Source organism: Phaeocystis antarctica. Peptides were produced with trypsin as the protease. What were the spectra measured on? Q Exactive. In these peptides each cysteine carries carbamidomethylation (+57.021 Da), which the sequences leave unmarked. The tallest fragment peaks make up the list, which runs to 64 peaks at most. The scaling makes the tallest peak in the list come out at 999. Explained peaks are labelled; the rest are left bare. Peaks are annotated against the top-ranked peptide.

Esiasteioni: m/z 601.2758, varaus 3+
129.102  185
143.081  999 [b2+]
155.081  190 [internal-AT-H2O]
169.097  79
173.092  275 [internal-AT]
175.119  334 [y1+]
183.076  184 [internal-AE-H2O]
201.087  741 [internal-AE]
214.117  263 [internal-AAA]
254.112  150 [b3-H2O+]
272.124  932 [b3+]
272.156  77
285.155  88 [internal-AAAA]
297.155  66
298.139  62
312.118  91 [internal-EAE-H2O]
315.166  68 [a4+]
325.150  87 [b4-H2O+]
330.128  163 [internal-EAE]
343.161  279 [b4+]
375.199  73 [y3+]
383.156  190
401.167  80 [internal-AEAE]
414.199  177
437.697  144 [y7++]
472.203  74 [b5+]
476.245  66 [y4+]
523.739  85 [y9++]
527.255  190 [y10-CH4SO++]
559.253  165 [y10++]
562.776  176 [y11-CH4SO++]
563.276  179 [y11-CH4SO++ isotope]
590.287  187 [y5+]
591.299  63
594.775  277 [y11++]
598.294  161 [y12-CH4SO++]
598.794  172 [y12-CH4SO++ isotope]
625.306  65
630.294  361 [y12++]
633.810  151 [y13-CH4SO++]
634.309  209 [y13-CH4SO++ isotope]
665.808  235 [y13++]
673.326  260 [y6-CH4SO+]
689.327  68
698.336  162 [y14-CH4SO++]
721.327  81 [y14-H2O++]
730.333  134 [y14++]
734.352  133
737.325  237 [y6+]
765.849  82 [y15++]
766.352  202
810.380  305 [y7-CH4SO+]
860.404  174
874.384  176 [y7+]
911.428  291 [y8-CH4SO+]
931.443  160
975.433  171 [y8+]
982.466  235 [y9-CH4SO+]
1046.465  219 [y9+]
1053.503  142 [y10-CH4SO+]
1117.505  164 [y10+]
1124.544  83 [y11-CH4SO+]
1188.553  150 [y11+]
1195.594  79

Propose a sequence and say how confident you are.
AAEAEAAAAATHM[+15.9949]NTAER - almost certain

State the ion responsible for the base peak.
The peak at m/z 143.081 is the ion b2+, which here means the first 2 residues (AA), charge 1+.

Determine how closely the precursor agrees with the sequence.
The calculated m/z is 601.2760, so the error is -0.3 ppm.

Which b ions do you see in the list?
b2, b3, b4 and b5.

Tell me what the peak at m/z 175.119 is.
The peak at m/z 175.119 is assigned to y1+, which represents the last residue (R), charge 1+.